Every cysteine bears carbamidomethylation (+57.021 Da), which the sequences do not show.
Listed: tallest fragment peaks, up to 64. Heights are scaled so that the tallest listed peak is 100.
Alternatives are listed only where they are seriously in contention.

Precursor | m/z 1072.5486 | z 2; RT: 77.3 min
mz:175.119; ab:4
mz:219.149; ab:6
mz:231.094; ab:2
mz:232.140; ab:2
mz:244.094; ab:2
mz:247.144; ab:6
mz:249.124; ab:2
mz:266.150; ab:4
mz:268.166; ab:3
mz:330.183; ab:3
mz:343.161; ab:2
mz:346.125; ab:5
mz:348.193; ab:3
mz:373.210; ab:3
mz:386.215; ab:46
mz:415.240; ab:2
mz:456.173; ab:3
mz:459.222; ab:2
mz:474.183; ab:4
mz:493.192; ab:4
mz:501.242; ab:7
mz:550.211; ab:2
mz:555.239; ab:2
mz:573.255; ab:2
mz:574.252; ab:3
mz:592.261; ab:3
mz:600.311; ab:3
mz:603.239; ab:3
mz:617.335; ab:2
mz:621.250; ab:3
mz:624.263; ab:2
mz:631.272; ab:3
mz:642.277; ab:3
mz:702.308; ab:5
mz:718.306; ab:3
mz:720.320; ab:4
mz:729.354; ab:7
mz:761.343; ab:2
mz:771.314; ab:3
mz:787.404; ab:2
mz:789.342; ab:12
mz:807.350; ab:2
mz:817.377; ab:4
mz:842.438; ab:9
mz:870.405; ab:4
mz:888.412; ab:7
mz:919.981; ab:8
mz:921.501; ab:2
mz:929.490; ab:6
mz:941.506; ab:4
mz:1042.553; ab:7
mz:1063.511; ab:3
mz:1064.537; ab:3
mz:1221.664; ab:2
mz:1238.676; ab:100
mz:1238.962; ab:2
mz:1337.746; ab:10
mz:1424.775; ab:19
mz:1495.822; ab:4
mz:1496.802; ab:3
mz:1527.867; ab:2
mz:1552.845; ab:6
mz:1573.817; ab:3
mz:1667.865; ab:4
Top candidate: VFTEDGASVPVTVIEVDPNR
Posterior probability: 99%
Could also be: nothing close
Share of listed intensity explained: 75%
Fragment matches:
175.119 → y1
219.149 → a2
244.094 → internal DGA
247.144 → b2
249.124 → internal FT
330.183 → b3-H2O
346.125 → internal TED
348.193 → b3
386.215 → y3
459.222 → b4-H2O
493.192 → internal FTED
501.242 → y4
574.252 → b5-H2O
592.261 → b5
600.311 → y5
631.272 → b6-H2O
702.308 → b7-H2O
720.320 → b7
729.354 → y6
789.342 → b8-H2O
807.350 → b8
842.438 → y7
888.412 → b9-H2O
941.506 → y8
1042.553 → y9
1238.676 → y11
1337.746 → y12
1424.775 → y13
1495.822 → y14
1552.845 → y15
1667.865 → y16

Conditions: Protease used: trypsin. MS/MS on Q Exactive HF-X, fragmentation by HCD.